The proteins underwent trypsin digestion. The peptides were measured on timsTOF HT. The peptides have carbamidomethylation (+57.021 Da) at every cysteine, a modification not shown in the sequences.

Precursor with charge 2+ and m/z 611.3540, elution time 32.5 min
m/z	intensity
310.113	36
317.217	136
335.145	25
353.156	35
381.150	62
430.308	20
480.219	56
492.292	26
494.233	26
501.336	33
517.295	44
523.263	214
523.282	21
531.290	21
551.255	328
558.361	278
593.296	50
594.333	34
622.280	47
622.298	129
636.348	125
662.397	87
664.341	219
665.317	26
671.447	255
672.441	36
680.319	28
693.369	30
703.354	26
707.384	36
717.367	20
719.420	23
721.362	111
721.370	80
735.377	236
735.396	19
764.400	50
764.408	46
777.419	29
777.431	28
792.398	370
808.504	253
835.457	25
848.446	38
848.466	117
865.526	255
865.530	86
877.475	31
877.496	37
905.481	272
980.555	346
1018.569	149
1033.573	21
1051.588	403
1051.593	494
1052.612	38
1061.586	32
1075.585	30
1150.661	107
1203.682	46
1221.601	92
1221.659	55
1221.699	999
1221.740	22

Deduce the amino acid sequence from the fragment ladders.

The 2+ precursor at m/z 611.3540 corresponds to a neutral mass of 1220.693 Da.

Reading from the C-terminal end, the y series starts at water plus a proton (19.018):
y ion 317.217: +298.199 = residues not identified by this step
y ion 430.308: +113.091 = L/I
y ion 501.336: +71.028 = A
y ion 558.361: +57.025 = G
y ion 671.447: +113.086 = L/I
y ion 808.504: +137.057 = H
y ion 865.526: +57.022 = G
y ion 980.555: +115.029 = D
y ion 1051.588: +71.033 = A
y ion 1150.661: +99.073 = V
End of the y ladder to MH+: 71.04 = A

b ladder from the N-terminus, baseline proton = 1.007:
b ion 551.255: +550.248 = residues not identified by this step
b ion 664.341: +113.086 = L/I
b ion 721.362: +57.021 = G
b ion 792.398: +71.036 = A
b ion 905.481: +113.083 = L/I
b ion 1018.569: +113.088 = L/I
b ion 1075.585: +57.016 = G
Difference between MH+ less water and the last b ion: 128.11 = K

The matched peptide is AVADGHIGAILGK, calculated mass 1220.688 Da. These steps cannot tell L from I.

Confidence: high
Matched peaks:
internal DGH 310.113
y3 317.217
internal ADGH 381.150
y4 430.308
y5 501.336
y11-H2O(2+) 517.295
a6 523.263
b6 551.255
y6 558.361
a7 636.348
b7 664.341
y7 671.447
a8 693.369
b8-H2O 703.354
b8 721.362
a9 764.408
b9 792.398
y8 808.504
y9 865.526
b10 905.481
y10 980.555
b11 1018.569
y11-H2O 1033.573
y11 1051.588
b12 1075.585
y12 1150.661
prec 1221.699